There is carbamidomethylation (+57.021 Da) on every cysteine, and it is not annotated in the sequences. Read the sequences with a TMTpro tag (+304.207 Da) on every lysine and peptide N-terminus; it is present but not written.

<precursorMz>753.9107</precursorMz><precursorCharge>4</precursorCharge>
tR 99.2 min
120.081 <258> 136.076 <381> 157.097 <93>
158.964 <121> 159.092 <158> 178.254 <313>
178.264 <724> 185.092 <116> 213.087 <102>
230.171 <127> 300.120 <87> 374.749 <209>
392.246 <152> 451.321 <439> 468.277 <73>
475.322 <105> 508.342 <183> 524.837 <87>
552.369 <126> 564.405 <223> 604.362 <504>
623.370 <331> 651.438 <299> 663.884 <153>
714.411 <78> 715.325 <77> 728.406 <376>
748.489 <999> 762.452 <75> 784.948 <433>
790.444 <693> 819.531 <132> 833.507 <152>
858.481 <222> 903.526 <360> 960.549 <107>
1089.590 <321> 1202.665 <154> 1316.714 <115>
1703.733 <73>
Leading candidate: GLEWIGEINPDSSTINYAPSLK
ID confidence: 99%
Mods: only the fixed ones; Molecular formula: C124[13C]14H216N28[15N]4O42; Intensity explained: 58%; Cleavages seen: 13 of 21; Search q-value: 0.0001; Measured neutral mass: 3011.614 Da
Fragment matches:
136.076: immonium Y
157.097: int. PS-CO
159.092: immonium W
185.092: int. PS
213.087: int. PD
300.120: int. PDS
374.749: y4++
451.321: y1+
475.322: b2+
564.405: y2+
604.362: b3+
651.438: y3+
748.489: y4+
762.452: a4+
790.444: b4+
819.531: y5+
903.526: b5+
960.549: b6+
1089.590: b7+
1202.665: b8+
1316.714: b9+

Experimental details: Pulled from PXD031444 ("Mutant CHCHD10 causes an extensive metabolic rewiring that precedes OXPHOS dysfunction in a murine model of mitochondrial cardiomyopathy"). Derived from Mus musculus. Recorded for this sample: material: heart. Peptides were produced with trypsin as the protease. The instrument in this experiment was Orbitrap Fusion Lumos; ions were fragmented by HCD.